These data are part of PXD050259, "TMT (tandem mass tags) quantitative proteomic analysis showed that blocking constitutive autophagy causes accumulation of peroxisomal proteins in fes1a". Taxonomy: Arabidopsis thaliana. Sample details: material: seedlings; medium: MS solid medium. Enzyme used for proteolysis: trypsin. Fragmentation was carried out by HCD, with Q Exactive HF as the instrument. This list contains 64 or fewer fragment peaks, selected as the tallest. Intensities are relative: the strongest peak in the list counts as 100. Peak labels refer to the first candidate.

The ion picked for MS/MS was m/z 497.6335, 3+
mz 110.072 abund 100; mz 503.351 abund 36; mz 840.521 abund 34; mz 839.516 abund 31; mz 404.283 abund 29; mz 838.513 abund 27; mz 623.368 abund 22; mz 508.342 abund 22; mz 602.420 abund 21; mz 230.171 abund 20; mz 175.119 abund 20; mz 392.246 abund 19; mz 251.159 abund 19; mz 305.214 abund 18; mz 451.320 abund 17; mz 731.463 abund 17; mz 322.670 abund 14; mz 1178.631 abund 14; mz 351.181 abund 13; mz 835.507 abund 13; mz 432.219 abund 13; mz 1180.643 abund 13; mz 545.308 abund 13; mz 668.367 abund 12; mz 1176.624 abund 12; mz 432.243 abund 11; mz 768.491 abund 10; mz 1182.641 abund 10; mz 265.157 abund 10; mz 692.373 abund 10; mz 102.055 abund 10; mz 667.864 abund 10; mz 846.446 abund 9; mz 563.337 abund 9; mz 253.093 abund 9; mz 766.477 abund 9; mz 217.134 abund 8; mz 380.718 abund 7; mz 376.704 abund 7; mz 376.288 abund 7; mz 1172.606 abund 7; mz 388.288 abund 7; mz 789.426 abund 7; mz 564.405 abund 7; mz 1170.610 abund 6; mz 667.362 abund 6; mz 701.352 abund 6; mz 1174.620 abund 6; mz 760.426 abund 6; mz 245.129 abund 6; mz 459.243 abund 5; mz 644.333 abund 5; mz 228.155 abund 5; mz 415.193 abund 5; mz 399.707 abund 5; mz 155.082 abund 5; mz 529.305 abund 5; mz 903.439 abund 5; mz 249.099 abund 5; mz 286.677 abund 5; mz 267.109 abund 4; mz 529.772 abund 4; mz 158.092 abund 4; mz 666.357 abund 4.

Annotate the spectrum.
{"y1 +K[TMTpro]": 451.32, "y2 +G": 508.34, "y3 +D": 623.37, "y4 +H": 760.43, "y4 2+": 380.72, "b1 +[TMTpro]-V": 404.28, "b2 +V": 503.35, "b3 +V": 602.42, "b4 +E": 731.46, "a1": 376.29, "immonium E": 102.06, "immonium H": 110.07, "tag ion": 305.21}

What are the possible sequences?
[TMTpro]-VVVEHDGK[TMTpro]
Match probability: 99%
Next best: -
Further peaks fit a co-eluting peptide: [TMTpro]-SHDGPFIAGER [z=3] - y1 175.12, y4 432.22, b2 529.31, y5 545.31, b3 644.33, y6 692.37, b4 701.35, y7 789.43, y8 846.45